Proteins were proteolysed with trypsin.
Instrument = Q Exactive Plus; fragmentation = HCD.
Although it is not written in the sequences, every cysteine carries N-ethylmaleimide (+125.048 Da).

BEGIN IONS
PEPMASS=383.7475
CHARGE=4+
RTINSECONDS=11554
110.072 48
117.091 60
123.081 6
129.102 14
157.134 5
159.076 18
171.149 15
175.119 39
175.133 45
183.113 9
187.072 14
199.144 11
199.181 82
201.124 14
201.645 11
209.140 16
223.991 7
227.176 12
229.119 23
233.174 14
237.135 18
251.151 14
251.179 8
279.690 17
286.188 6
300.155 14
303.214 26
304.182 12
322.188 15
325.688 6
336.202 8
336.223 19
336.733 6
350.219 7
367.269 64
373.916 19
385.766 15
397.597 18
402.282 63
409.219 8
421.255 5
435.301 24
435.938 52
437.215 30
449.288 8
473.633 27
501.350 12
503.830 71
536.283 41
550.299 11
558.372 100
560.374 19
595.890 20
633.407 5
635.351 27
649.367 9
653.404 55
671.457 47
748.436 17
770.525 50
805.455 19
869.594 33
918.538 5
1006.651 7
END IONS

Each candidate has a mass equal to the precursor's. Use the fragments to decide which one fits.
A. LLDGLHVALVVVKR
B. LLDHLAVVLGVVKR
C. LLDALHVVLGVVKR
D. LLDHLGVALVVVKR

LLDALHVVLGVVKR, listed as C. Matching b and y ions: 14 for A, 19 for B, 24 for C and 14 for D.

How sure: 99%
Explained peaks: 110.072 -> immonium H; 159.076 -> internal-DA-CO; 171.149 -> internal-VV-CO; 175.119 -> y1; 187.072 -> internal-DA; 199.144 -> internal-VV; 199.181 -> a2; 201.124 -> internal-LD-CO; 201.645 -> y3 2+; 209.140 -> internal-HV-CO; 227.176 -> b2; 229.119 -> internal-LD; 237.135 -> internal-HV; 251.151 -> internal-LH; 251.179 -> y4 2+; 279.690 -> y5 2+; 286.188 -> y2-NH3; 300.155 -> internal-LDA; 303.214 -> y2; 322.188 -> internal-ALH; 336.202 -> internal-HVV; 336.223 -> y9 3+; 350.219 -> internal-LHV; 373.916 -> y10 3+; 385.766 -> y7 2+; 397.597 -> y11 3+; 402.282 -> y3; 421.255 -> internal-ALHV; 435.301 -> y8 2+; 435.938 -> y12 3+; 437.215 -> internal-DALH; 449.288 -> internal-LHVV; 473.633 -> y13 3+; 501.350 -> y4; 503.830 -> y9 2+; 558.372 -> y5; 560.374 -> y10 2+; 595.890 -> y11 2+; 653.404 -> y12 2+; 671.457 -> y6; 770.525 -> y7; 869.594 -> y8; 1006.651 -> y9